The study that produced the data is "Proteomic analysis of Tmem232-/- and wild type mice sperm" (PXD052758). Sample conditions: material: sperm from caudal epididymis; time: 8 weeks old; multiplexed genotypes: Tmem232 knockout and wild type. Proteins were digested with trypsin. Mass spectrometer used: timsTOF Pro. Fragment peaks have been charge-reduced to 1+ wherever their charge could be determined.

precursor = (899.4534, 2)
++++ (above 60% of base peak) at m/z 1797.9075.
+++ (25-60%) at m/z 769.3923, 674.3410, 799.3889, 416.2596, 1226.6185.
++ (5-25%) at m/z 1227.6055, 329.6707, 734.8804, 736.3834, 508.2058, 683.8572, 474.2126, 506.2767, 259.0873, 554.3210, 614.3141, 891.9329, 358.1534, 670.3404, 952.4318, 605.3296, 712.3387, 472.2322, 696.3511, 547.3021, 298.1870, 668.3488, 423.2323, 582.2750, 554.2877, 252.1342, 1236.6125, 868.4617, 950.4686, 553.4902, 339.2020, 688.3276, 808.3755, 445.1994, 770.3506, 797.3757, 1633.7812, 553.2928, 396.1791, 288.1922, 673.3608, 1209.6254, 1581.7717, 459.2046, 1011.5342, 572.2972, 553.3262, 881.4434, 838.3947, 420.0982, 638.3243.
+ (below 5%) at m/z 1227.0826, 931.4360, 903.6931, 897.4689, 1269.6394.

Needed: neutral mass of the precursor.
1796.892 Da. Working: subtract the proton mass 1.00728 from the m/z, then multiply by 2.

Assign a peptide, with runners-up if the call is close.
TVEELTDLQTDHQLR (firm)

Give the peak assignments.
- 416.2596: y3
- 459.2046: b4
- 553.3262: y4
- 554.2877: b5-H2O
- 572.2972: b5
- 668.3488: y5
- 670.3404: y11^2
- 734.8804: y12^2
- 769.3923: y6
- 770.3506: b7-H2O
- 799.3889: y13^2
- 897.4689: y7
- 1226.6185: y10
- 1797.9075: prec

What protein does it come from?
Cilia- and flagella-associated protein 418 (Cfap418, Q3UJP5), residues 189 to 203.

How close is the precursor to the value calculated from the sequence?
Calculation gives m/z 899.4525, hence an error of +1.0 ppm.